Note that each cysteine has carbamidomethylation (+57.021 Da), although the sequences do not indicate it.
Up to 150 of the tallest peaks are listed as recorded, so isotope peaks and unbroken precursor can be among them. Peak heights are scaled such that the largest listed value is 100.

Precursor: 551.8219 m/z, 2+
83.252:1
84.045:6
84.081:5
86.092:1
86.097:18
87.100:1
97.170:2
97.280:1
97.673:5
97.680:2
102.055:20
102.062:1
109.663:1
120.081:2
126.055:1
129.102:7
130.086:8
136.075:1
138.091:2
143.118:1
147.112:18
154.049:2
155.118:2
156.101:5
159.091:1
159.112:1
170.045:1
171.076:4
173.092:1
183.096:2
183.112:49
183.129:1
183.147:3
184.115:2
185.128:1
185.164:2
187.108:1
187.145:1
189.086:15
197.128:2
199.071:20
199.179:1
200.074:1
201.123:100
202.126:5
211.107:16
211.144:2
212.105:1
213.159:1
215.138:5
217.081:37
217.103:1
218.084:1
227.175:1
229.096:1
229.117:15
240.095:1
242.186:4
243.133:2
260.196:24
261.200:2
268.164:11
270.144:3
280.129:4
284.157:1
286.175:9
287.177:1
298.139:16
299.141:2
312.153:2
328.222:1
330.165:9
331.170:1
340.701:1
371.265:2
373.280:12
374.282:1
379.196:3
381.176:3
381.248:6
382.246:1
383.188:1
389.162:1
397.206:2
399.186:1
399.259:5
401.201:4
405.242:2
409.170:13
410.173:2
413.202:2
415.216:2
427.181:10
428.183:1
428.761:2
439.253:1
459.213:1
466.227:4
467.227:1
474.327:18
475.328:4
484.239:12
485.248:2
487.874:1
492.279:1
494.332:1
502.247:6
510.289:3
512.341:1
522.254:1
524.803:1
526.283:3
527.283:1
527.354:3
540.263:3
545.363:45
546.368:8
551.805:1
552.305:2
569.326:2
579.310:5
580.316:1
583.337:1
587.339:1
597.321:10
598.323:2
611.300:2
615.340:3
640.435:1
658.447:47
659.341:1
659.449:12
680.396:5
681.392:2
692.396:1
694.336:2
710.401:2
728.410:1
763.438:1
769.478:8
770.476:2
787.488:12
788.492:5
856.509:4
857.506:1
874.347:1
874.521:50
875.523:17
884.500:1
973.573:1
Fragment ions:
- 147.112: y1 +K
- 260.196: y2 +L
- 373.280: y3 +I
- 474.327: y4 +T
- 545.363: y5 +A
- 658.447: y6 +L
- 787.488: y7 +E
- 874.521: y8 +S
- 229.117: b2 +EV
- 129.102: y1-H2O
- 130.086: y1-NH3
- 242.186: y2-H2O
- 527.354: y5-H2O
- 640.435: y6-H2O
- 769.478: y7-H2O
- 856.509: y8-H2O
- 428.761: y8-H2O++
- 211.107: b2-H2O
- 298.139: b3-H2O
- 427.181: b4-H2O
- 540.263: b5-H2O
- 611.300: b6-H2O
- 102.055: a1
- 201.123: a2
- 159.112: VS-CO internal
- 173.092: AT internal
- 185.128: LA internal
- 187.108: VS internal
- 187.145: TI-CO internal
- 189.086: SE-CO internal
- 197.128: TI-H2O internal
- 199.071: SE-H2O internal
- 199.179: IL-CO internal
- 215.138: TI internal
- 217.081: SE internal
- 227.175: IL internal
- 243.133: EL internal
- 268.164: LAT-H2O internal
- 286.175: LAT internal
- 312.153: SEL-H2O internal
- 328.222: TIL internal
- 330.165: SEL internal
- 399.259: LATI internal
- 401.201: SELA internal
- 415.216: ELAT internal
- 84.045: immonium E-H2O
- 84.081: immonium K-NH3
- 86.097: immonium L/I
- 87.100: immonium L/I iso1
- 200.074: SE-H2O internal iso1
- 202.126: a2 iso1
- 218.084: SE internal iso1
- 261.200: y2 iso1
- 287.177: LAT internal iso1
- 299.141: b3-H2O iso1
- 331.170: SEL internal iso1
- 374.282: y3 iso1
- 428.183: b4-H2O iso1
- 475.328: y4 iso1
- 546.368: y5 iso1
- 659.449: y6 iso1
- 770.476: y7-H2O iso1
- 788.492: y7 iso1
- 857.506: y8-H2O iso1
- 875.523: y8 iso1
Top hit: EVSELATILK
Conf.: 99%
PTMs: none | Formula: C49H87N11O17 | Mass error: +1.0 ppm | Explained intensity: 74% | Cleavages seen: 8 of 9 | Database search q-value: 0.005 | Measured neutral mass: 1101.629 Da | Order taken from the database: E1-V2

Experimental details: Digestion: trypsin. Instrument: Q Exactive Plus (fragmentation by HCD).